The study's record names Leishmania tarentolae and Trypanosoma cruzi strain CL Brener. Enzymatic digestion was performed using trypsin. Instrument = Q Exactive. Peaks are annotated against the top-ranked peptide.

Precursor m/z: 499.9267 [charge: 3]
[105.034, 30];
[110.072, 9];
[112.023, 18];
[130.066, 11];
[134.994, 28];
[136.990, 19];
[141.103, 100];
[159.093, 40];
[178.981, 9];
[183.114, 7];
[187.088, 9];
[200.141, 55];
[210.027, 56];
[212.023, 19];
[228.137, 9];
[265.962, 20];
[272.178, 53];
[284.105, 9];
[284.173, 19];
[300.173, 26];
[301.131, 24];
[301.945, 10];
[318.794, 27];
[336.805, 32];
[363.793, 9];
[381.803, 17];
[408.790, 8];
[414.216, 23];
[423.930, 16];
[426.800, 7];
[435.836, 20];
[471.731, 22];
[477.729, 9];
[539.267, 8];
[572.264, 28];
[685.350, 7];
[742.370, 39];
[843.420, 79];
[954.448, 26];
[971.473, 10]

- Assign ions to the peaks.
  284.173 y2 +HK, 572.264 y4 +C[+57.0215]Q, 685.350 y5 +L, 742.370 y6 +G, 843.420 y7 +T, 971.473 y8 +Q, 300.173 b2 +LW, 414.216 b3 +N, 954.448 y8-NH3, 477.729 y8-NH3++, 272.178 a2, 110.072 immonium H, 159.093 immonium W

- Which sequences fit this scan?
  LWNLQTGLC[+57.0215]QHK - confident

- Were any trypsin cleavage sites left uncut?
  Zero missed sites.

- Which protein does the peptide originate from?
  Activated protein kinase C receptor homolog (C3747_10g6, A0A2V2XEA6, Trypanosoma cruzi), residues 93 to 104 (not unique: other genes encoding it, 1).

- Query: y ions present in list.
  y2, y4, y5, y6, y7 and y8.

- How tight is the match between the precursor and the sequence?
  Expected m/z 499.9259; deviation +1.6 ppm.